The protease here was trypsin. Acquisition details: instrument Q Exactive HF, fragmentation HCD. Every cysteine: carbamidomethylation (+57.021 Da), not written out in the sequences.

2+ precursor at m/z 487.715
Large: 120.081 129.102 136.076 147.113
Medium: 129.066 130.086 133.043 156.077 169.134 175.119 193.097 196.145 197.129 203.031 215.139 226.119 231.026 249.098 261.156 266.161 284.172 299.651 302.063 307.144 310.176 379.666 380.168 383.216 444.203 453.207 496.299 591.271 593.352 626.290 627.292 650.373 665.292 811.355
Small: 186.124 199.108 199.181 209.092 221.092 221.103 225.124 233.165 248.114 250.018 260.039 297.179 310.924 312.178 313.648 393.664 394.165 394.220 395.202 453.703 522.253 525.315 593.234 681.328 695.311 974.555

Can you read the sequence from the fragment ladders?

The precursor is at m/z 487.715, its charge is 2+, and its neutral mass is 973.415 Da.

y series from the C-terminal end, starting value H2O + H+ (19.018):
y1 147.113: +128.095 = K
y2 307.144: +160.031 = C(+57.02)
y3 444.203: +137.059 = H
y4 591.271: +147.068 = F
y6 811.355: +220.084 = maybe G + Y; order not shown
Last y ion to MH+: 163.07 = Y

Reading, N- to C-terminus: Y[220.084]FHCK (unresolved stretches are given as masses).

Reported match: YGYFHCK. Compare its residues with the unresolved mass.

The gap of 220.084 is GY, calculated 220.085.
The peptide's calculated mass is 973.412 Da.

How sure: confident, 99%
Peak identities:
imm. F: 120.081
y1-18: 129.102
y1-17: 130.086
imm. C(cam): 133.043
imm. Y: 136.076
y1: 147.113
a2: 193.097
b2: 221.092
y2: 307.144
y3: 444.203
y4: 591.271
y6: 811.355
Further peaks fit a co-eluting peptide: ELNKPVQGPLAHR (3+, m/z 486.94): y1 175.119, y2 312.178, y3 383.216, y4 496.299, y5 593.352, y6 650.373, y9 974.555